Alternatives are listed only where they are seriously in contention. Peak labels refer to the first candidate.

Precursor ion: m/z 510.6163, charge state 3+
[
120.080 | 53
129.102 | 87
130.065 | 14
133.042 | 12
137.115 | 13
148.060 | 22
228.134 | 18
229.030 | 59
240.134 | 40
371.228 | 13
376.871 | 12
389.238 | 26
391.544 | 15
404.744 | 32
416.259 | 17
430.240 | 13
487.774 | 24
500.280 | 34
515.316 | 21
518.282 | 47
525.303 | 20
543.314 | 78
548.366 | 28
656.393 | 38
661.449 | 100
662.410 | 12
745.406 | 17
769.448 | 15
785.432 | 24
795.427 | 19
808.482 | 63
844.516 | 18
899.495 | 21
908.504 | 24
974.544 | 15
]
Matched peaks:
b_5: 543.31
y_4: 518.28
b_6: 656.39
y_3: 389.24
b_7: 785.43
y_1: 148.06
a_5: 515.32
b_5-H2O: 525.30
y_6: 745.41
y_3-H2O: 371.23
ID: KVDSLLENLEKIE
Chance of being right: 99%
PTMs: none
Formula: C67H116N16O24
Calculated mass: 1528.8348 Da
Precursor error: -5.1 ppm
Bonds covered: 6 of 12
Measured neutral mass: 1528.827 Da
Order taken from the database: K1-L5, N8-L9, K11-I12

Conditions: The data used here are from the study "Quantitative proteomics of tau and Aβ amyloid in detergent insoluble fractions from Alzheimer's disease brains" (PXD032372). Sample organism: Homo sapiens. Conditions of this sample: material: frontal cortex; clinical group: Alzheimer's disease. Digestion was done with Lys-N. How were the spectra acquired? On Orbitrap Eclipse, using HCD.